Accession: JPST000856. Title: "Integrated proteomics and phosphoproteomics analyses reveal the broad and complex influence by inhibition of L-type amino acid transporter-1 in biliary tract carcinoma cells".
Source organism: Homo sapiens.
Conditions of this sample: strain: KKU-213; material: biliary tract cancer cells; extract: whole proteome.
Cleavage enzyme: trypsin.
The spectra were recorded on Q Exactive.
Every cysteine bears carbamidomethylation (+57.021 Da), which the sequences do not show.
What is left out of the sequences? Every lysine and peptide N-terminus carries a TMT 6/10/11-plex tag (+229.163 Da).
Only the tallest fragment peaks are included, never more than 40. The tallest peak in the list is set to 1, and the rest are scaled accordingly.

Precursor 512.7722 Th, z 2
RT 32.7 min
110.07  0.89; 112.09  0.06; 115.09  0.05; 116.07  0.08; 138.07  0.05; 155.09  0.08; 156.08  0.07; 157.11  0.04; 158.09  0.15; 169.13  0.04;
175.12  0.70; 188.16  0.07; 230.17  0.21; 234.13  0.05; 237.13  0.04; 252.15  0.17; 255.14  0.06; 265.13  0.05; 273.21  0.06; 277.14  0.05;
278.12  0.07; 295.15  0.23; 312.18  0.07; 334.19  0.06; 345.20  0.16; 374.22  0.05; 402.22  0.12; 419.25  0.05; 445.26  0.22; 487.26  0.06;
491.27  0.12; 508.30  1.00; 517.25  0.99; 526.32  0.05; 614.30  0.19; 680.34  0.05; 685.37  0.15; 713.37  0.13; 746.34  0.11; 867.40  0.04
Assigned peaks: 175.12 [y1], 312.18 [y2], 508.30 [y4], 680.34 [y6], 345.20 [b1], 402.22 [b2], 517.25 [b3], 614.30 [b4], 713.37 [b5], 157.11 [y1-H2O], 158.09 [y1-NH3], 295.15 [y2-NH3], 491.27 [y4-NH3], 374.22 [a2], 685.37 [a5], 237.13 [int(VH)], 334.19 [int(PVH)], 110.07 [H immonium], 112.09 [R-NH3 immonium], 230.17 [tag ion]
Best hit: DGDPVHR
How sure: 99%
Calculated mass: 1023.5300 Da
Mass error: -0.2 ppm
Bond coverage: 6 of 6
Protein match: AP-1 complex subunit gamma-like 2 (AP1G2, O75843)
Residues: 41-47
Neutral mass: 1023.530 Da
Residues whose order the peaks leave open: none